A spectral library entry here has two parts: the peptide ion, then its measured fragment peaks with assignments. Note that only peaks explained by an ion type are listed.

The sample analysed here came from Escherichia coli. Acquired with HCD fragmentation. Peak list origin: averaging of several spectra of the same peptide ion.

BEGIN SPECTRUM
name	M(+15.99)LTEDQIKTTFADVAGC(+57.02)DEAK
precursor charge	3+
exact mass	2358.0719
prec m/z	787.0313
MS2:
218.150   94 "y2"
219.113   114 "internal FA"
221.128   63 "internal TF-CO"
249.123   49 "internal TF"
329.182   44 "y3-H2O"
332.160   447 "internal TTF-H2O"
334.139   290 "internal FAD"
347.192   55 "y3"
350.171   151 "internal TTF"
421.208   111 "internal TTFA"
433.208   46 "internal FADV"
435.187   45 "internal TFAD"
462.219   75 "y4"
518.224   96 "y10++"
622.249   87 "y5"
679.271   741 "y6"
750.308   1000 "y7"
849.377   387 "y8"
964.404   647 "y9"
1035.441   561 "y10"
1182.509   434 "y11"
1266.540   27 "y12-NH3"
1366.587   38 "y13-H2O"
1367.589   55 "y13-NH3"
1384.605   285 "y13"
END SPECTRUM
Confidence in the match: 0.99

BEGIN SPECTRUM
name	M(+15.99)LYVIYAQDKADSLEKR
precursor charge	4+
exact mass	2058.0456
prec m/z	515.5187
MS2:
101.071   135 "immonium Q"
102.055   103 "immonium E"
104.053   34 "immonium M"
112.087   58 "immonium R-NH3"
136.075   1000 "immonium Y"
158.092   71 "y1-NH3"
175.118   521 "y1"
197.128   98 "b2-CH4SO"
286.186   52 "y2-NH3"
303.213   286 "y2"
360.191   303 "b3-CH4SO"
432.255   126 "y3"
459.259   288 "b4-CH4SO"
473.769   43 "y8++"
545.340   58 "y4"
572.343   123 "b5-CH4SO"
586.306   32 "y10-H2O++"
586.799   52 "y10-NH3++"
632.371   262 "y5"
735.405   39 "b6-CH4SO"
747.398   154 "y6"
818.435   236 "y7"
946.529   72 "y8"
1061.556   65 "y9"
END SPECTRUM
Confidence in the match: 0.99

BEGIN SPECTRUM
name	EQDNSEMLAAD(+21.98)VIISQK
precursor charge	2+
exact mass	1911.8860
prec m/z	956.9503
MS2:
129.103   846 "y1-H2O"
130.087   239 "y1-NH3"
147.113   698 "y1"
173.129   302 "internal IS-CO"
185.166   114 "internal VI-CO"
201.123   337 "internal IS"
213.160   162 "internal VI"
216.098   324 "internal SQ"
230.113   119 "a2"
240.099   359 "b2-H2O"
241.081   100 "b2-NH3"
257.161   193 "y2-H2O"
258.112   159 "b2"
258.145   434 "y2-NH3"
275.172   301 "y2"
355.125   183 "b3-H2O"
362.203   1000 "y3"
373.140   106 "b3"
475.288   374 "y4"
588.375   152 "y5"
819.396   313 "y15-H2O++"
824.458   102 "y7"
895.486   141 "y8"
948.448   370 "prec-NH3++"
966.527   231 "y9"
1079.609   189 "y10"
1208.457   214 "b11-H2O"
1209.427   205 "b11-NH3"
1210.648   146 "y11"
1226.460   493 "b11"
1325.525   278 "b12"
1410.636   212 "a13"
1426.725   148 "y13"
1438.626   147 "b13"
1523.698   201 "a14"
1551.684   133 "b14"
1552.699   147 "b14 isotope"
1638.751   160 "b15"
1655.789   145 "y15"
END SPECTRUM
Confidence in the match: 0.99

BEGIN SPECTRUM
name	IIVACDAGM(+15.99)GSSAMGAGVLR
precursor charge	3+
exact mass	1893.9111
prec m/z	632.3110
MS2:
158.092   58 "y1-NH3"
175.119   377 "y1"
199.180   258 "a2"
227.175   237 "b2"
271.175   55 "y2-NH3"
285.155   29 "internal GAGV"
288.203   55 "y2"
326.243   47 "b3"
370.244   26 "y3-NH3"
387.270   29 "y3"
444.292   251 "y4"
515.329   119 "y5"
572.351   1000 "y6"
703.391   606 "y7"
725.362   36 "b8-H2O"
774.427   219 "y8"
861.459   172 "y9"
948.491   63 "y10"
987.506   34 "y11-H2O"
1005.513   126 "y11"
END SPECTRUM
Confidence in the match: 0.99

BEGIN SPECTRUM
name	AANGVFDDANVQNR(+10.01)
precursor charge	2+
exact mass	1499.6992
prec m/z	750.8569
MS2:
101.071   189 "immonium Q"
115.087   338 "a2"
120.081   597 "immonium F"
143.081   303 "b2"
185.127   522 "y1"
257.124   91 "b3"
271.139   256 "internal NGV"
282.143   76 "y2-NH3"
296.135   63 "b4-H2O"
299.170   157 "y2"
301.114   71 "internal DAN"
314.145   373 "b4"
378.129   103 "internal FDD"
396.187   64 "b5-NH3"
427.228   232 "y3"
526.296   168 "y4"
623.312   63 "y5-NH3"
640.339   190 "y5"
711.376   861 "y6"
809.375   69 "y7-NH3"
826.402   621 "y7"
941.429   473 "y8"
1071.473   89 "y9-NH3"
1088.497   1000 "y9"
1187.563   98 "y10"
1244.585   113 "y11"
END SPECTRUM
Confidence in the match: 0.99